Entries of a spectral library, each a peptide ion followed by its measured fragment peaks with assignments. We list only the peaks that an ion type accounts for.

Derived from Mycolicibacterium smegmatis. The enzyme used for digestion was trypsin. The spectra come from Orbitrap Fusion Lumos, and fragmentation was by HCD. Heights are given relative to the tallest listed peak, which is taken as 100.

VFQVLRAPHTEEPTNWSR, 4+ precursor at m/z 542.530
- 704.370   100 [b12(2+)]
- 562.271   82 [y4]
- 219.148   57 [a2]
- 448.229   54 [y3]
- 760.370   32 [y6]
- 262.150   29 [y2]
- 247.143   16 [b2]
- 276.133   14 [int FQ]
- 375.201   14 [b3]
- 175.118   13 [y1]
- 896.954   12 [y15(2+)]
- 380.689   12 [y6(2+)]
- 814.489   12 [b7]
- 159.091   12 [imm. W]
- 888.446   10 [y15-NH3(2+)]
- 216.105   9 [y3-NH3(2+)]
- 889.417   9 [y7]
- 1048.598   8 [b9]
- 1018.455   7 [y8]
- 231.097   7 [int TE]
- 1119.502   6 [y9]
- 1000.445   5 [y8-H2O]
- 360.139   5 [int TEE]
- 1102.487   4 [y9-H2O isotope]
- 1101.486   4 [y9-H2O]
Conf.: near certain

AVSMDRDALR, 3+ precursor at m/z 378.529
- 482.235   100 [y8(2+)]
- 143.117   68 [a2]
- 175.118   32 [y1]
- 315.686   26 [y5(2+)]
- 728.366   18 [y6-NH3]
- 359.238   16 [y3]
- 191.084   13 [int SM-CO]
- 171.112   10 [b2]
- 531.769   8 [y9(2+)]
- 474.265   7 [y4]
- 438.719   5 [y7(2+)]
- 613.340   3 [y5-NH3]
- 219.079   3 [int SM]
- 522.765   3 [y9-H2O(2+)]
- 859.401   1 [y7-NH3]
Conf.: near certain